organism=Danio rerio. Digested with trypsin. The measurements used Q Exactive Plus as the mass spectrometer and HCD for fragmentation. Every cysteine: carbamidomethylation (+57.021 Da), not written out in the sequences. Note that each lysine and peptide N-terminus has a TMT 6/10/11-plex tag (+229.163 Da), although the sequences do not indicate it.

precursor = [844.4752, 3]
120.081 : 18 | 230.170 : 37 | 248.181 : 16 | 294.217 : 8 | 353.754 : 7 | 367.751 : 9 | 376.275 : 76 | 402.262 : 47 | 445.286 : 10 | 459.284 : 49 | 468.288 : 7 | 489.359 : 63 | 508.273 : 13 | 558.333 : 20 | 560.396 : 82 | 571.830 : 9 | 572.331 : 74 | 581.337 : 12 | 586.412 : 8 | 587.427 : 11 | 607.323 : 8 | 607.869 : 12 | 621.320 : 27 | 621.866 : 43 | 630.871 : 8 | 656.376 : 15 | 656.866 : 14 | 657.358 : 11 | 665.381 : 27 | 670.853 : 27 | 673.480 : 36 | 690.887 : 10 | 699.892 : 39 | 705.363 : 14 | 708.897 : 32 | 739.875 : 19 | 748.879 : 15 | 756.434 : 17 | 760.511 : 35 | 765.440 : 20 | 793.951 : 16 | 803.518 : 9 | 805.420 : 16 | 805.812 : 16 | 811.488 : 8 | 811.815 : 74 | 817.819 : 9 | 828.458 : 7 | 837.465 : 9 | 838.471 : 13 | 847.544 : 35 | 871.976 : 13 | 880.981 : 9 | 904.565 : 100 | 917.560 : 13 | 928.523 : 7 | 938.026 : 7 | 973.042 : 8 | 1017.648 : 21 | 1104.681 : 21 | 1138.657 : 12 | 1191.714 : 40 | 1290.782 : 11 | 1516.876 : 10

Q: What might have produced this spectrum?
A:
- KFS(ph)NPEVSSLGSSLALK [99%]

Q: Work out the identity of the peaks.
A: 376.275 -> y1, 489.359 -> y2, 560.396 -> y3, 673.480 -> y4, 760.511 -> y5, 847.544 -> y6, 904.565 -> y7, 1017.648 -> y8, 1104.681 -> y9, 1191.714 -> y10, 1290.782 -> y11, 1516.876 -> y13, 587.427 -> b1, 294.217 -> b1++, 367.751 -> b2++, 508.273 -> b4++, 621.320 -> b6++, 670.853 -> b7++, 803.518 -> b3-H3PO4, 402.262 -> b3-H3PO4++, 917.560 -> b4-H3PO4, 459.284 -> b4-H3PO4++, 572.331 -> b6-H3PO4++, 621.866 -> b7-H3PO4++, 665.381 -> b8-H3PO4++, 705.363 -> b8-H2O++, 708.897 -> b9-H3PO4++, 748.879 -> b9-H2O++, 765.440 -> b10-H3PO4++, 805.420 -> b10-H2O++, 793.951 -> b11-H3PO4++, 837.465 -> b12-H3PO4++, 880.981 -> b13-H3PO4++, 973.042 -> b15-H3PO4++, 811.815 -> precursor-H3PO4+++, 838.471 -> precursor-H2O+++, 120.081 -> immonium F, 230.170 -> cleaved tag

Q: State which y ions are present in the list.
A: y1, y2, y3, y4, y5, y6, y7, y8, y9, y10, y11 and y13.